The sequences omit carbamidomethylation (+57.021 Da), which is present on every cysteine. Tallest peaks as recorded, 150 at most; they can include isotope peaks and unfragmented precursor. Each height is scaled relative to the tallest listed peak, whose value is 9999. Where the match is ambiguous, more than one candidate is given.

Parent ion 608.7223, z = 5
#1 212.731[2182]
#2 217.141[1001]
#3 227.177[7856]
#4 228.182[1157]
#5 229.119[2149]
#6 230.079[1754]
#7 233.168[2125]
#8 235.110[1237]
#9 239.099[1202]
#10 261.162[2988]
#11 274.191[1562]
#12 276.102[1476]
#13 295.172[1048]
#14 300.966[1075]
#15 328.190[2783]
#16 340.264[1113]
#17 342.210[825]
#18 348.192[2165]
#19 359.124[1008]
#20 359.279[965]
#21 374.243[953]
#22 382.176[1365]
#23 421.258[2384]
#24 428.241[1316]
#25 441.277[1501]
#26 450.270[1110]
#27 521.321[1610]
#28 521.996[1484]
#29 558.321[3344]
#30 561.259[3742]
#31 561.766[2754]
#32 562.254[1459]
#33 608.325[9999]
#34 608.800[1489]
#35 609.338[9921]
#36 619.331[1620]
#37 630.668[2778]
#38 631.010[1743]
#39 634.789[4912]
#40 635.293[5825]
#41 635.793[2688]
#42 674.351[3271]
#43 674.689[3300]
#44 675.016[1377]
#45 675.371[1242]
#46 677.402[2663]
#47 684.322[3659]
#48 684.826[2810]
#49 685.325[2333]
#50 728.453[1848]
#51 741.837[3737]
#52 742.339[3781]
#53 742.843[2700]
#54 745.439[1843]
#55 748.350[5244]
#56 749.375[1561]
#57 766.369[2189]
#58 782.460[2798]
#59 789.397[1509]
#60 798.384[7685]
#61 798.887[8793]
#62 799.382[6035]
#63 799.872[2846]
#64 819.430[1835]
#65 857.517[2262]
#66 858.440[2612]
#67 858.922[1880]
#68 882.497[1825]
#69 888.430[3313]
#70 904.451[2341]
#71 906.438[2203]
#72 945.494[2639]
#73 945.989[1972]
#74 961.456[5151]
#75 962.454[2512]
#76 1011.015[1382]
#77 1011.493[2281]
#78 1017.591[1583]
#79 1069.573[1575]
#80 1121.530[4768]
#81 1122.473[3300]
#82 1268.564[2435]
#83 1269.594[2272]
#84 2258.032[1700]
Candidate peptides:
  RDFLSEASIMGQFDHPNVIHLEGVVTK (highly likely)
Modified residues: none; Calculated mass: 3038.5284 Da; Share of listed intensity explained: 14%; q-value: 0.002; Measured neutral mass: 3038.575 Da; Residues the ladder does not order: R1-S5, A7-S8, G11-I19, L21-K27
Fragment ions: 748.350 (b6); 888.430 (b8-H2O); 674.689 (y18³⁺ isotope); 674.351 (y18³⁺); 630.668 (y17³⁺); 945.494 (y17²⁺); 906.438 (b8); 945.989 (y17²⁺ isotope); 745.439 (y7); 882.497 (y8); 619.331 (b5); 1011.015 (y18²⁺)

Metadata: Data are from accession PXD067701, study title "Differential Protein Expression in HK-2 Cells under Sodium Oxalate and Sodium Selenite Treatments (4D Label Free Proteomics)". Sample origin: Homo sapiens. Experimental condition: strain: HK-2; material: cells. Protein digestion was performed with trypsin. MS instrument: Q Exactive | fragmentation: HCD.